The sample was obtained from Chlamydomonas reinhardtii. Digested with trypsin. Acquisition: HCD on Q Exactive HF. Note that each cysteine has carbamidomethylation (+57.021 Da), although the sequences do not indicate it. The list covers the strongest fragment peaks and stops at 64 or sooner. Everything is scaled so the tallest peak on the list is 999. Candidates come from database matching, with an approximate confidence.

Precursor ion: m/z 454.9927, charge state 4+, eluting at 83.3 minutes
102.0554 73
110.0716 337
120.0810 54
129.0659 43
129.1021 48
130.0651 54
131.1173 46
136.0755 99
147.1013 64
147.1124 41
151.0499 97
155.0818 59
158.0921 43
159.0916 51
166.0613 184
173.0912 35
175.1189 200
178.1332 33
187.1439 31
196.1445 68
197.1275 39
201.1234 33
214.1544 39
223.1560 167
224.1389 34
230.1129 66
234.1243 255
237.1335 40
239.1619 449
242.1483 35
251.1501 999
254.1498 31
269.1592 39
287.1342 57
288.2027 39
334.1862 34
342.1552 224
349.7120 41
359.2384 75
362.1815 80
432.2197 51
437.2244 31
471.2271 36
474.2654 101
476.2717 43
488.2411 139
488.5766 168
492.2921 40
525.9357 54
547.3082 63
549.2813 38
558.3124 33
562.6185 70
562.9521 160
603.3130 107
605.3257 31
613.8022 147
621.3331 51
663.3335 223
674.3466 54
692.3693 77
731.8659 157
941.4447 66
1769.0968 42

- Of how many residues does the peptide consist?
  The peptide is 14 residues long.

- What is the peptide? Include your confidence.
  LQLHVERPPWEQER (very strong)

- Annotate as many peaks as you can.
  {"102.06": "immonium E", "110.07": "immonium H", "158.09": "y1-NH3", "159.09": "immonium W", "175.12": "y1", "214.15": "a2", "224.14": "b2-H2O", "242.15": "b2", "287.13": "y2-NH3", "432.22": "y3", "471.23": "y7++", "488.24": "y11+++", "488.58": "y11+++ iso1", "492.29": "b4", "525.94": "y12+++", "549.28": "y8++", "613.80": "y9++", "663.33": "y10++", "731.87": "y11++", "941.44": "y7"}

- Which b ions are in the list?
  b2 and b4.

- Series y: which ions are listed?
  y1, y3, y7, y8, y9, y10, y11 and y12.